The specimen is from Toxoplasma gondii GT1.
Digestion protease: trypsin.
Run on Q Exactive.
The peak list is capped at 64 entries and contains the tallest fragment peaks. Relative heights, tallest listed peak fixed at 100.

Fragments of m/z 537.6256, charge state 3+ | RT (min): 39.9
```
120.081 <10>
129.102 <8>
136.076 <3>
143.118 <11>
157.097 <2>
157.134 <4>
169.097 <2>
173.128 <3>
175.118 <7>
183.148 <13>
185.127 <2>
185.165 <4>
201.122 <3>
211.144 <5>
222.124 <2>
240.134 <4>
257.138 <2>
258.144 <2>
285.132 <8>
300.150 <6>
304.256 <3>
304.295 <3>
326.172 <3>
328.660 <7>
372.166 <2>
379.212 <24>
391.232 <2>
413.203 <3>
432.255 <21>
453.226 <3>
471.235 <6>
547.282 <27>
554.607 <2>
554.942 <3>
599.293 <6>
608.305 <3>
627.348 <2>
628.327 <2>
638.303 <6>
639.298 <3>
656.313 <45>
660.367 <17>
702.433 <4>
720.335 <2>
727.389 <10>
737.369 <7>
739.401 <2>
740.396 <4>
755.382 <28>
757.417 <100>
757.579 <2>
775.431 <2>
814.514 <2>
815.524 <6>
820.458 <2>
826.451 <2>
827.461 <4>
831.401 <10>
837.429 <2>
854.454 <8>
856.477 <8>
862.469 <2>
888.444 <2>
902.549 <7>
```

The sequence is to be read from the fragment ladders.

The neutral mass of the precursor (m/z 537.6256, 3+) is 1609.855 Da.

y ladder, starting at 19.018 for water plus a proton, read from the C-terminus:
y1 175.118: +156.100 = R
y? 432.255: +257.137 = a gap, perhaps E + K, or R + T
y? 547.282: +115.027 = D
y? 660.367: +113.085 = L/I
y? 757.417: +97.050 = P
Going from the last y ion to the whole peptide (MH+): 853.45 = residues not identified by this step

Reading the b ions from the N-terminus, with a proton (1.007) as the start:
b2 285.132: +284.125 = a gap, perhaps F + H
b3 372.166: +87.034 = S
b4 471.235: +99.069 = V
b5 599.293: +128.058 = Q
b6 656.313: +57.020 = G
b7 755.382: +99.069 = V
b8 854.454: +99.072 = V

That gives <gap 284.125>SVQGVVPLD<gap 257.137>R; these steps do not settle the rest. Read L as L or I.

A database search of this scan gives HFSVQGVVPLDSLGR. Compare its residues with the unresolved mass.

284.125 = HF (calculated 284.127)
257.137 = SLG (calculated 257.138)
Total: 1609.858 Da calculated, 1609.855 Da from the precursor.

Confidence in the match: very high
Peak assignments:
m/z 175.118: y1
m/z 432.255: y4
m/z 547.282: y5
m/z 660.367: y6
m/z 757.417: y7
m/z 379.212: y7^2
m/z 285.132: b2
m/z 372.166: b3
m/z 471.235: b4
m/z 599.293: b5
m/z 300.150: b5^2
m/z 656.313: b6
m/z 328.660: b6^2
m/z 755.382: b7
m/z 854.454: b8
m/z 739.401: y7-H2O
m/z 740.396: y7-NH3
m/z 453.226: b4-H2O
m/z 638.303: b6-H2O
m/z 737.369: b7-H2O
m/z 837.429: b8-NH3
m/z 257.138: a2
m/z 727.389: a7
m/z 826.451: a8
m/z 129.102: int GV-CO
m/z 157.097: int GV
m/z 173.128: int SL-CO
m/z 183.148: int PL-CO
m/z 201.122: int SL
m/z 211.144: int PL
m/z 240.134: int SLG-H2O
m/z 258.144: int SLG
m/z 326.172: int PLD
m/z 413.203: int PLDS
m/z 120.081: imm F